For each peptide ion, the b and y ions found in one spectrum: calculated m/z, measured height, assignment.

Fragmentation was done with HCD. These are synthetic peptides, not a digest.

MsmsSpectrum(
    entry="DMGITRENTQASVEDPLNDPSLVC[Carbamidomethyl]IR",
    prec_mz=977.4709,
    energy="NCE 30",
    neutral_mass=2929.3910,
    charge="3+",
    peakList=[(175.119, 9, "y1"), (247.075, 5, "b2"), (288.203, 3, "y2"), (304.096, 10, "b3"), (417.180, 3, "b4"), (422.739, 6, "y7++"), (448.234, 21, "y3"), (509.735, 2, "b9++"), (547.302, 13, "y4"), (573.764, 5, "b10++"), (609.283, 5, "b11++"), (642.342, 24, "y11++"), (652.799, 4, "b12++"), (660.386, 5, "y5"), (674.329, 3, "b6"), (699.856, 3, "y12++"), (747.418, 7, "y6"), (803.372, 1, "b7"), (844.471, 100, "y7"), (917.415, 5, "b8"), (959.498, 22, "y8"), (1018.462, 7, "b9"), (1073.541, 24, "y9"), (1146.521, 10, "b10"), (1186.625, 7, "y10"), (1217.558, 13, "b11"), (1257.616, 1, "y22++"), (1283.678, 32, "y11"), (1304.590, 9, "b12"), (1398.705, 8, "y12"), (1403.658, 7, "b13"), (1527.747, 6, "y13"), (1532.701, 9, "b14"), (1647.728, 14, "b15")]
)

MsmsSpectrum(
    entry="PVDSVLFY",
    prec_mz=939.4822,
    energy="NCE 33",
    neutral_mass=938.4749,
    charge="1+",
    peakList=[(197.128, 6, "b2"), (312.155, 43, "b3"), (329.150, 9, "y2"), (399.187, 100, "b4"), (498.256, 74, "b5"), (611.340, 26, "b6"), (758.408, 4, "b7")]
)

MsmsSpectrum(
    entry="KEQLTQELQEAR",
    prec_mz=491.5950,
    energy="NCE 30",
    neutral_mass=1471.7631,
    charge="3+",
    peakList=[(175.119, 10, "y1"), (246.156, 25, "y2"), (252.132, 4, "y4++"), (258.145, 3, "b2"), (300.671, 6, "b5++"), (308.674, 7, "y5++"), (364.701, 3, "b6++"), (375.199, 38, "y3"), (386.203, 12, "b3"), (429.222, 9, "b7++"), (437.225, 2, "y7++"), (487.749, 2, "y8++"), (499.287, 22, "b4"), (503.257, 100, "y4"), (600.335, 20, "b5"), (616.341, 48, "y5"), (728.394, 22, "b6"), (745.384, 35, "y6"), (857.436, 41, "b7"), (873.442, 6, "y7"), (970.520, 4, "b8")]
)